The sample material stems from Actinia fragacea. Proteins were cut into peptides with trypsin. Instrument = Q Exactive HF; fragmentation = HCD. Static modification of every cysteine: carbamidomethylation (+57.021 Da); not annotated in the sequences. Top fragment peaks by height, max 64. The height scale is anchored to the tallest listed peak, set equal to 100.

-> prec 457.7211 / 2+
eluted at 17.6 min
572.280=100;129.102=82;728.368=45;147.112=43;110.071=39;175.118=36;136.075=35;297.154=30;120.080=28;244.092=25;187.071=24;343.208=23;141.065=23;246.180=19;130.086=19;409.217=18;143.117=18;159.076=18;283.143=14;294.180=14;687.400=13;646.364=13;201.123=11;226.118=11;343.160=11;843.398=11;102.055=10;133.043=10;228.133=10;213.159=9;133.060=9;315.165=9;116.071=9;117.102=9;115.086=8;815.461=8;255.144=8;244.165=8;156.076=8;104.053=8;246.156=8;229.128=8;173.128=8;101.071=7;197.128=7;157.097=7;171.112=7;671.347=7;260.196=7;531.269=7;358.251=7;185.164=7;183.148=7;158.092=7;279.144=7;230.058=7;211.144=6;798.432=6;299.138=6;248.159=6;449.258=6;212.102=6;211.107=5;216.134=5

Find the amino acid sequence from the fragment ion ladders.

The precursor ion at m/z 457.7211 carries charge 2+, so its neutral mass is 913.428 Da.

The y series goes from the C-terminus, and its starting value is water plus a proton (19.018):
y1 175.118: +156.100 = R
y2 246.156: +71.038 = A
y3 409.217: +163.061 = Y
y4 572.280: +163.063 = Y
y5 671.347: +99.067 = V
y6 728.368: +57.021 = G
y7 843.398: +115.030 = D
Last y -> MH+ (whole peptide): 71.04 = A

b series read N-terminus first; origin at a proton (1.007):
b ion 187.071: +186.064 = a gap (could be W, or A + D, or E + G, in either order)
b ion 244.092: +57.021 = G
b ion 343.160: +99.068 = V

The assignment is ADGVYYAR, and calculation gives its mass as 913.429 Da.

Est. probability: 99%
Identified fragments: 572.280 y4, 728.368 y6, 175.118 y1, 136.075 immonium Y, 244.092 b3, 187.071 b2, 409.217 y3, 159.076 a2, 343.160 b4, 843.398 y7, 315.165 a4, 246.156 y2, 229.128 y2-NH3, 671.347 y5, 158.092 y1-NH3